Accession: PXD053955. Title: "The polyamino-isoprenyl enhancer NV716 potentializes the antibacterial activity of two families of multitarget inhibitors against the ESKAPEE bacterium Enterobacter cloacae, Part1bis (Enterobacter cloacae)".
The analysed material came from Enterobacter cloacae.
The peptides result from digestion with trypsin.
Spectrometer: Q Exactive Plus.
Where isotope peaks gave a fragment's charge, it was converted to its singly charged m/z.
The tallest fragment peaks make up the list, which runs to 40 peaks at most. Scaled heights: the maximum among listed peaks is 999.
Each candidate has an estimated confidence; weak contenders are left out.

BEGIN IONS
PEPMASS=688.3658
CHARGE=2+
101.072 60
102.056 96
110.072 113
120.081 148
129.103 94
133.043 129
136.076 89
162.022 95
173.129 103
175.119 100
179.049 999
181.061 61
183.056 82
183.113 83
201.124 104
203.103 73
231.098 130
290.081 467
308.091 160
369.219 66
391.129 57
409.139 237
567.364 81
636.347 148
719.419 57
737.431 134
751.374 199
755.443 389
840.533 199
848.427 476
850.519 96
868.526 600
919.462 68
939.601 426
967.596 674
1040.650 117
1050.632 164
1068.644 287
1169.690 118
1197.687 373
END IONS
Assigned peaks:
102.056: imm. E
133.043: imm. C(cam)
173.129: int. LS-CO
179.049: y1
183.113: int. LS-H2O
201.124: int. LS
203.103: int. TE-CO
231.098: int. TE
290.081: y2-H2O
308.091: y2
369.219: b7-H2O^2+
391.129: y3-H2O
409.139: y3
567.364: b5
737.431: b7-H2O
755.443: b7
840.533: a8
850.519: b8-H2O
868.526: b8
939.601: a9
967.596: b9
1040.650: a10
1050.632: b10-H2O
1068.644: b10
1169.690: a11
1197.687: b11
Leading candidate: SRLPLSTIVTEC(cam)
ID confidence: very high
Modified residues: carbamidomethylation on C12
Calculated monoisotopic mass: 1374.7177 Da
Mass error: -0.5 ppm
Cleavages seen: 6 of 11
Stretches of unproven order: S1-L5, S6-T7